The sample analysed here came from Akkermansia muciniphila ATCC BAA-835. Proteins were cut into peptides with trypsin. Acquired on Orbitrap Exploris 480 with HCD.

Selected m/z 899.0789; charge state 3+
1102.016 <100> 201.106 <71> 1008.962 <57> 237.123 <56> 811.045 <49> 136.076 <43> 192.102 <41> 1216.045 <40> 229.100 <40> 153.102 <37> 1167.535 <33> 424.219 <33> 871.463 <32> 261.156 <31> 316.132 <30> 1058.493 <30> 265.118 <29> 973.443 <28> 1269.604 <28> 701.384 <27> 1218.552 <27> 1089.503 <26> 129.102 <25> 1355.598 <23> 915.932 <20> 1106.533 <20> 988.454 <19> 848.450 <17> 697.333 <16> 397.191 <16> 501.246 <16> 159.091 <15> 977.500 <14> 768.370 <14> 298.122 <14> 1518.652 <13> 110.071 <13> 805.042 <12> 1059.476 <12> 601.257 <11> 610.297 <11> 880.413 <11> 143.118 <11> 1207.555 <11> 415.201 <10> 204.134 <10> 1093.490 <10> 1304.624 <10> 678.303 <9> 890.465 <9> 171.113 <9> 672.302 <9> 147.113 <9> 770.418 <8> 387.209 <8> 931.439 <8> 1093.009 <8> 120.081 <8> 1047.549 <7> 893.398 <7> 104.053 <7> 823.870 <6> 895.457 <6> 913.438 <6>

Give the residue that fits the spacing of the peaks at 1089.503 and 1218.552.
It works out to 129.049, which fits glutamate (E) (residue mass 129.043).

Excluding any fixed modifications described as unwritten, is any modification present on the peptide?
Modifications to report: none.

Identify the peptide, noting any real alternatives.
* YTPMSVADALQYHETGYASWYGGK 99%

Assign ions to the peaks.
m/z 1102.016: y20 2+
m/z 201.106: int. PM-CO
m/z 1008.962: y18 2+
m/z 237.123: a2
m/z 811.045: y22 3+
m/z 136.076: Y immonium
m/z 1216.045: y22 2+
m/z 229.100: int. PM
m/z 1167.535: y21 2+
m/z 424.219: y4
m/z 261.156: y3
m/z 316.132: int. PMS
m/z 1058.493: y19 2+
m/z 265.118: b2
m/z 973.443: y17 2+
m/z 1218.552: y11
m/z 1089.503: y10
m/z 129.102: y1-H2O
m/z 1355.598: y12
m/z 915.932: y16 2+
m/z 988.454: y9
m/z 697.333: y6
m/z 159.091: W immonium
m/z 768.370: y7
m/z 298.122: int. PMS-H2O
m/z 1518.652: y13
m/z 110.071: H immonium
m/z 601.257: y11-NH3 2+
m/z 610.297: y5
m/z 880.413: y15 2+
m/z 143.118: int. VA-CO
m/z 1207.555: y22-NH3 2+
m/z 415.201: int. PMSV
m/z 204.134: y2
m/z 1093.490: y20-NH3 2+
m/z 678.303: y12 2+
m/z 171.113: int. VA
m/z 147.113: y1
m/z 931.439: y8
m/z 1093.009: y20-H2O 2+
m/z 893.398: precursor-NH3 3+
m/z 104.053: M immonium
m/z 823.870: y14 2+
m/z 913.438: y8-H2O